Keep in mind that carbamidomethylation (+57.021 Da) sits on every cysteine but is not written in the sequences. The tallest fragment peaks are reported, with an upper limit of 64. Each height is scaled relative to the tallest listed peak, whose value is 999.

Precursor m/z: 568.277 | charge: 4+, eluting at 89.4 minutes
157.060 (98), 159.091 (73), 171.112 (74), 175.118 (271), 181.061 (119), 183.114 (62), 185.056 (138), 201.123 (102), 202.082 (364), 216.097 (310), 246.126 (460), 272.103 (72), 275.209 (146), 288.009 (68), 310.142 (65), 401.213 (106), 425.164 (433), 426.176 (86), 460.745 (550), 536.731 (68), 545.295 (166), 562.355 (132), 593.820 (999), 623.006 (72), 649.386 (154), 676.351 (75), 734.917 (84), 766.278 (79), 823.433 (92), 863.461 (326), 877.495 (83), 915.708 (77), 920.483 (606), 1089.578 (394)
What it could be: {"SNESNHNLSTPPDDLSSTVKK": 0.90}
Modifications: none | Theoretical neutral mass: 2269.0822 Da | Share of listed intensity explained: 45% | Bond coverage: 7 of 20 | Order not fixed by the main ion series: S1-N2, E3-T10, P12-D13, D14-L15, S17-V19
Explained peaks: 185.056 [b2-NH3], 202.082 [b2], 275.209 [y2], 310.142 [int. PPD], 425.164 [int. PPDD], 545.295 [y10²⁺], 562.355 [y5], 593.820 [y11²⁺], 649.386 [y6], 766.278 [b7-NH3], 877.495 [y8], 1089.578 [y10]

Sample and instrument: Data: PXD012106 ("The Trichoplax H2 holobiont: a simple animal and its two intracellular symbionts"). The material is from Trichoplax sp. H2. Sample conditions: material: whole animals. Protein cleavage by trypsin. The instrument in this experiment was Q Exactive; ions were fragmented by HCD.